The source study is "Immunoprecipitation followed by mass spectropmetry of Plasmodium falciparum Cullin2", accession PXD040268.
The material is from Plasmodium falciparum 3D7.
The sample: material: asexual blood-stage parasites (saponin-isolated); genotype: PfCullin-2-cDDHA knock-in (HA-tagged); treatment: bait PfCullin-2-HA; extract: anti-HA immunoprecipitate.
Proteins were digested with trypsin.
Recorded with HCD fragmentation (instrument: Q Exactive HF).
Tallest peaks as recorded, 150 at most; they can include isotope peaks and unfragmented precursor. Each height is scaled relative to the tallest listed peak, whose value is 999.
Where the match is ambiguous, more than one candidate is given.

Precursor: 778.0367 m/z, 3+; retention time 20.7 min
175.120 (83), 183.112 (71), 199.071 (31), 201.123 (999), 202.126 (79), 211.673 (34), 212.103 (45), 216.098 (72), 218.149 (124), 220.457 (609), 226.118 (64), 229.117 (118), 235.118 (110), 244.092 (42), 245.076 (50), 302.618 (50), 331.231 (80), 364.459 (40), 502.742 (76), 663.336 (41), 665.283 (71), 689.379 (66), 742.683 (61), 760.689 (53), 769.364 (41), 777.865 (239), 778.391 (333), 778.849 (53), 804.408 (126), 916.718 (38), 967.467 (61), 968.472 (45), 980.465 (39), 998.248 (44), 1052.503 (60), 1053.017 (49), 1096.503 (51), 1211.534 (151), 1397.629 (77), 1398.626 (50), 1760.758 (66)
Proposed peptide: DITNKPHESVDEYDQTELAK
Match confidence: strong
Also possible: n/a
Modified residues: none | Formula: C99H154N26O39 | Mass error: +0.7 ppm | Explained intensity: 55% | Cleavages seen: 9 of 19 | Protein: Erythrocyte membrane protein 3 (PF3D7_0201900, O96124) | Residues whose order the peaks leave open: D1-I2, T3-E8, S9-V10, Q15-E17, A19-K20
Annotation: 201.12 -> a2; 202.13 -> a2 13C; 216.10 -> TN internal; 218.15 -> y2; 229.12 -> b2; 235.12 -> PH internal; 244.09 -> DQ internal; 245.08 -> DE internal; 331.23 -> y3; 502.74 -> b9-H2O^2; 665.28 -> PHESVD internal; 689.38 -> y6; 804.41 -> y7; 967.47 -> y8; 968.47 -> y8 13C; 1052.50 -> y18^2; 1096.50 -> y9; 1211.53 -> y10; 1397.63 -> y12; 1398.63 -> y12 13C